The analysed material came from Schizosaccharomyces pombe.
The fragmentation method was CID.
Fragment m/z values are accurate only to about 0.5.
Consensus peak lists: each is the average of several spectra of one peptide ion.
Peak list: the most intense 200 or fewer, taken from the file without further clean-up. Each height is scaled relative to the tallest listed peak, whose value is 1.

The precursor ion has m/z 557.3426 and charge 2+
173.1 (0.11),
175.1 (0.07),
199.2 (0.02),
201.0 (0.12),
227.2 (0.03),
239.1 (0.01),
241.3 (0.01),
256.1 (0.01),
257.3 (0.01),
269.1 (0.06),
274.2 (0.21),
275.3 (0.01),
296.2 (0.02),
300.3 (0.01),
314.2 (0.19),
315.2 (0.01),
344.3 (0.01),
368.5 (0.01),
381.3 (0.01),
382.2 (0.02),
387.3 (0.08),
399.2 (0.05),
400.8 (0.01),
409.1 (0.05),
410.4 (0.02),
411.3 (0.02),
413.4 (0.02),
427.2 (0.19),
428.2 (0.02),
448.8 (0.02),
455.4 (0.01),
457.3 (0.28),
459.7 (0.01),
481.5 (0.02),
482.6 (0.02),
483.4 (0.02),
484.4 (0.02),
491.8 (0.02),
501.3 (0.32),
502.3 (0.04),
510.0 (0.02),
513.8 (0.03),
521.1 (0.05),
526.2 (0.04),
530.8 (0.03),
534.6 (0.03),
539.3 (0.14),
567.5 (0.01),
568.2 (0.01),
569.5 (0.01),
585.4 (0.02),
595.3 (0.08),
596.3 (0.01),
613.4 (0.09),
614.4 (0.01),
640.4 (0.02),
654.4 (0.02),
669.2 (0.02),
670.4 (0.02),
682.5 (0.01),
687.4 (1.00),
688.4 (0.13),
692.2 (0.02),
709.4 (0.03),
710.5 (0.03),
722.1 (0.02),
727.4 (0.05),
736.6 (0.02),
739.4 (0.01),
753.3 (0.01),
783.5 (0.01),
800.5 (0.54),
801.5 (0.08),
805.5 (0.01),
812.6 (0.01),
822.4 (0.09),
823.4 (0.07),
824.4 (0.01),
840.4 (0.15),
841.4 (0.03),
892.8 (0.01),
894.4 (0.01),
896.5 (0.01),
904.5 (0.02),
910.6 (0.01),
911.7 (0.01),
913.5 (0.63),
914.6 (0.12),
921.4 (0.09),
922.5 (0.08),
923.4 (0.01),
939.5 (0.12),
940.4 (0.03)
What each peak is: 175.1 is y1 +R; 274.2 is y2 +V; 387.3 is y3 +L; 501.3 is y4 +N; 687.4 is y5 +W; 800.5 is y6 +L; 913.5 is y7 +I; 457.3 is y7^2; 513.8 is y8^2 +I; 201.0 is b2 +SI; 314.2 is b3 +I; 427.2 is b4 +L; 613.4 is b5 +W; 727.4 is b6 +N; 840.4 is b7 +L; 939.5 is b8 +V; 595.3 is b5-H2O; 709.4 is b6-H2O; 710.5 is b6-NH3; 822.4 is b7-H2O; 173.1 is a2; 399.2 is a4; 585.4 is a5; 428.2 is b4+i; 502.3 is y4+i; 596.3 is b5-H2O+i; 614.4 is b5+i; 688.4 is y5+i; 801.5 is y6+i; 841.4 is b7+i; 914.6 is y7+i; 940.4 is b8+i
Matches:
1) SIILWNLVR | 99%
Modifications: none
Calculated monoisotopic mass: 1112.6706 Da
Explained intensity: 78%
Organism: Schizosaccharomyces pombe